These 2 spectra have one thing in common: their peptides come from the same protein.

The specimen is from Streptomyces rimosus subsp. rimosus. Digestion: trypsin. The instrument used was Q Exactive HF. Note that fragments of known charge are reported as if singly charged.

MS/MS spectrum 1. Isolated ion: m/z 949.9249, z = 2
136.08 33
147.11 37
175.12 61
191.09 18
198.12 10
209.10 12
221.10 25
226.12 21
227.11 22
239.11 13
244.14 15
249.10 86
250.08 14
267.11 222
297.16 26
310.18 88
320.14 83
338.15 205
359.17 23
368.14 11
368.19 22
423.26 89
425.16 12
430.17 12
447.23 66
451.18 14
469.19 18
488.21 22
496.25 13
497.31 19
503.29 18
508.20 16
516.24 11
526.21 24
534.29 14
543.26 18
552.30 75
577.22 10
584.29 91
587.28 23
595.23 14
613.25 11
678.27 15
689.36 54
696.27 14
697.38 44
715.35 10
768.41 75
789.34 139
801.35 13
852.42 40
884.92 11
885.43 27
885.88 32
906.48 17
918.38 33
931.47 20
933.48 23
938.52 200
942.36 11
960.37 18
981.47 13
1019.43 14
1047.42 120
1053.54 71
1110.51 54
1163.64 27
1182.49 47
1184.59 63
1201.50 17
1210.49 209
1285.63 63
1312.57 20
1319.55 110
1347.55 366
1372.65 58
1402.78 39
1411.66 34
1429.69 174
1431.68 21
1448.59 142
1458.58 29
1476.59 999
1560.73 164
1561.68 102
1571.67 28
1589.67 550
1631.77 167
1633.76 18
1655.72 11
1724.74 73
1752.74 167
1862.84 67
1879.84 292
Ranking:
1. SRDEVSDEEYHELYK, probability 0.99
Peak labels: 147.11 y1 | 310.18 y2 | 423.26 y3 | 552.30 y4 | 689.36 y5 | 852.42 y6 | 981.47 y7 | 1110.51 y8 | 1312.57 y10 | 1655.72 y13 | 244.14 b2 | 359.17 b3 | 488.21 b4 | 587.28 b5 | 789.34 b7 | 918.38 b8 | 1047.42 b9 | 1210.49 b10 | 1347.55 b11 | 1476.59 b12 | 1589.67 b13 | 1752.74 b14 | 534.29 y4-18 | 227.11 b2-17 | 451.18 b8-17^2 | 1458.58 b12-18 | 1571.67 b13-18 | 1019.43 a9 | 1182.49 a10 | 1319.55 a11 | 1448.59 a12 | 1561.68 a13 | 1724.74 a14 | 239.11 HE-28 internal | 249.10 HE-18 internal | 267.11 HE internal | 430.17 EYH internal | 543.26 YHEL internal | 136.08 imm. Y

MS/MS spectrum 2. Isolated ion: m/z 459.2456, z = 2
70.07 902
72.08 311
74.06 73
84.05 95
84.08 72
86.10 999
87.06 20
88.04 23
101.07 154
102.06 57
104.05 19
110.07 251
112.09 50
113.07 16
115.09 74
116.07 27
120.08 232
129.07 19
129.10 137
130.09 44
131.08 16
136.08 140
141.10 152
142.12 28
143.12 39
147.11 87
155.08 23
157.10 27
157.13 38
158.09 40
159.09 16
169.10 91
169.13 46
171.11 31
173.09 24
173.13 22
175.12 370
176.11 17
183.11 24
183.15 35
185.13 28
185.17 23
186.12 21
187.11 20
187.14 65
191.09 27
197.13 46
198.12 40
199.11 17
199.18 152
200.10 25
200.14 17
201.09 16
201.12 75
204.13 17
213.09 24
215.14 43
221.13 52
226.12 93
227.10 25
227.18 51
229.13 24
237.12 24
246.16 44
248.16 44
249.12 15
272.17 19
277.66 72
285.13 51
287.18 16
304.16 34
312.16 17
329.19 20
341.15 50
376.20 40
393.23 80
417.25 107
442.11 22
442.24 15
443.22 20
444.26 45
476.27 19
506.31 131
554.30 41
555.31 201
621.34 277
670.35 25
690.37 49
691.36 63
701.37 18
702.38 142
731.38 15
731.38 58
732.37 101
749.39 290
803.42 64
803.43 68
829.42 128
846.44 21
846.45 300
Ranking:
1. APQDLFAR, probability 0.99
Peak labels: 175.12 y1 | 246.16 y2 | 393.23 y3 | 506.31 y4 | 621.34 y5 | 749.39 y6 | 846.45 y7 | 169.10 b2 | 158.09 y1-17 | 229.13 y2-17 | 376.20 y3-17 | 731.38 y6-18 | 732.37 y6-17 | 829.42 y7-17 | 141.10 a2 | 198.12 PQ-28 internal | 226.12 PQ internal | 341.15 PQD internal | 70.07 imm. P | 84.05 imm. Q-17 | 86.10 imm. L/I | 88.04 imm. D | 101.07 imm. Q | 112.09 imm. R-17 | 120.08 imm. F

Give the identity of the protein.
Chaperone protein HtpG (htpG, A0ABY3Z9B6).

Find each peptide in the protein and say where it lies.
SRDEVSDEEYHELYK (252-266), APQDLFAR (299-306).

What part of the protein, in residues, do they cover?
Together they cover 23 out of 644 residues (4%).